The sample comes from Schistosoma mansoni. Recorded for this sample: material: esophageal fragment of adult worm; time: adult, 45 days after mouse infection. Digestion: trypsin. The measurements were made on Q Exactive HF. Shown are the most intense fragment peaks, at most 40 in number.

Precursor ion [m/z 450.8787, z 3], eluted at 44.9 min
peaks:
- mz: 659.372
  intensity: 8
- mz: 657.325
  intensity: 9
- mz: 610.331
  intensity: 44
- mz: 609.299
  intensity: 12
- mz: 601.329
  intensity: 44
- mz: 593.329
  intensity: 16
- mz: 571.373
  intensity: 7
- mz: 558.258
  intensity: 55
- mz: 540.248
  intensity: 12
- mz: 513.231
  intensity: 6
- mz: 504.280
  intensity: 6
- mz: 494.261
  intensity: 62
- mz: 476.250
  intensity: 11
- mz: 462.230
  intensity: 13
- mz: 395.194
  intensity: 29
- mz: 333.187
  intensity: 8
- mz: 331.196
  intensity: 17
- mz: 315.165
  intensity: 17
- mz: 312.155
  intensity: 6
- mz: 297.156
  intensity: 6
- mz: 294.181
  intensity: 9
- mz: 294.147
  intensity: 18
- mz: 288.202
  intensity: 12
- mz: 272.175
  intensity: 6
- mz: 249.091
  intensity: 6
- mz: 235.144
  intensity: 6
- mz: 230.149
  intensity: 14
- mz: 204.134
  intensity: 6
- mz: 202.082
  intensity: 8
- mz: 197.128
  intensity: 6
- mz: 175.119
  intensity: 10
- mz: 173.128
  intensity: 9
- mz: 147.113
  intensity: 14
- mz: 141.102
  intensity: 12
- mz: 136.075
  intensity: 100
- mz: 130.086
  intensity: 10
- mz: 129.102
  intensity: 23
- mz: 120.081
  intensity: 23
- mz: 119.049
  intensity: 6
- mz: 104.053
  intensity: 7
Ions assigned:
y1: 147.113
y2: 294.147
y3: 395.194
y4: 558.258
y5: 657.325
b2: 202.082
b3: 315.165
y1-H2O: 129.102
y1-NH3: 130.086
y2-CH4SO: 230.149
y3-CH4SO: 331.196
y4-CH4SO: 494.261
y4-H2O: 540.248
y5-CH4SO: 593.329
b3-H2O: 297.156
b5-H2O: 513.231
int TM[+15.9949]: 249.091
Imm-M: 104.053
Imm-Y: 136.075
Sequence: NSLESYVYTM[+15.9949]K
Chance of being right: 0.99
Modified residues: oxidation on M10
Precursor error: -2.3 ppm
Matched intensity: 62%
Backbone bonds with an ion: 7 of 10